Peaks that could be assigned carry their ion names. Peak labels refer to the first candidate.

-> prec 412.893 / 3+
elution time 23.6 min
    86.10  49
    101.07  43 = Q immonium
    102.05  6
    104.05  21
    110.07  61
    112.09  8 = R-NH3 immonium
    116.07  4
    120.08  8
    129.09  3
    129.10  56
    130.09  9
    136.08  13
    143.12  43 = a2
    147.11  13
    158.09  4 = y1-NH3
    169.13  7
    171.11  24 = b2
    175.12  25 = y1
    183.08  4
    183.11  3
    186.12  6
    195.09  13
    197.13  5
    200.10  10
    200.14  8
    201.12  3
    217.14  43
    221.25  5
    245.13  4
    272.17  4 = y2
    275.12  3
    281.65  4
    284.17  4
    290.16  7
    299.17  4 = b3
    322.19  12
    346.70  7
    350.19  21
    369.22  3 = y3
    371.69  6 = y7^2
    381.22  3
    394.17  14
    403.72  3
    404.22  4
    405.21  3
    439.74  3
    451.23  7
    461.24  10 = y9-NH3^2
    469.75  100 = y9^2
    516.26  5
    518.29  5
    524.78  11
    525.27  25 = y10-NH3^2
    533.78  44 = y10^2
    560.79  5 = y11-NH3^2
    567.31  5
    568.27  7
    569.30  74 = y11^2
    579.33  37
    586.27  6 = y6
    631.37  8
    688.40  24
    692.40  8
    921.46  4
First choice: VAQPVRGCGPPR (0.99)
Molecular formula: C52H89N19O14S
Theoretical neutral mass: 1235.6557 Da
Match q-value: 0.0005
Taxon: Homo sapiens
Order taken from the database: P4-V5, G7-G9

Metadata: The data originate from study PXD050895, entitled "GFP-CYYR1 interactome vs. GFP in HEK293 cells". Sampled organism(s): Homo sapiens. Experimental condition: strain: HEK293; material: cell lysate; extract: GFP-Trap affinity pull-down. enzyme=trypsin. Setup: Q Exactive HF-X, HCD.